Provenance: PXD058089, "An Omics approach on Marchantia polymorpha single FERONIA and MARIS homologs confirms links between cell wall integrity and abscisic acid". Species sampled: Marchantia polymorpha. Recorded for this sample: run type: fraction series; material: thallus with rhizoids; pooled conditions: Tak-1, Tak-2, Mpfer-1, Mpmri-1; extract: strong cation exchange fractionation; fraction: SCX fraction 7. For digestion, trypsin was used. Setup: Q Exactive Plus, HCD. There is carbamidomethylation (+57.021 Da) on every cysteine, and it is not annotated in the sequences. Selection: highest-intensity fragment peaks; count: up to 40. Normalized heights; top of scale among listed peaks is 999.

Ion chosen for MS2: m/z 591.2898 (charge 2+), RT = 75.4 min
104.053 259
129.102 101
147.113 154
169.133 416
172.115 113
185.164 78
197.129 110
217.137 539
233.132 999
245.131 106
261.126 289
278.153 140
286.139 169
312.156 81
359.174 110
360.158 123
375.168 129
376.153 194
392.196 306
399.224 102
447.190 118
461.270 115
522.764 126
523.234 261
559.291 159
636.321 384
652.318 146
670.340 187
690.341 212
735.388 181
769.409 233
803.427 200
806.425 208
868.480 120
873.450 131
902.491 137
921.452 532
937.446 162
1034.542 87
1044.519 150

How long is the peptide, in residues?
The peptide is 10 residues long.

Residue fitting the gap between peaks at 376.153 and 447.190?
That is a gap of 71.037, so it matches alanine (A) (residue mass 71.037).

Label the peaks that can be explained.
y1+ +K	147.11
y2+ +M	278.15
y3+ +N	392.20
y4+ +M	523.23
y5+ +L	636.32
y6+ +V	735.39
y7+ +A	806.43
y8+ +D	921.45
y9+ +L	1034.54
b2+ +M[+15.9949]L	261.13
b3+ +D	376.15
b4+ +A	447.19
y1-H2O+	129.10
y3-NH3+	375.17
b2-CH4SO+	197.13
b3-CH4SO+	312.16
a2+	233.13
precursor-CH4SO++	559.29
internal LM-CO	217.14
internal LM	245.13
internal DAV	286.14
internal LMN	359.17
internal LDAV	399.22
Imm-M	104.05

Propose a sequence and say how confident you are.
M[+15.9949]LDAVLMNMK
Probability: 99%
Alternatives: n/a
Probable co-eluting peptide: KDSPLEVVVINDTGGVK, charge 3, m/z 590.66; its peaks: y5+ 461.27, b6+ 670.34, y7+ 690.34, b7+ 769.41, y8+ 803.43, b8+ 868.48, y9+ 902.49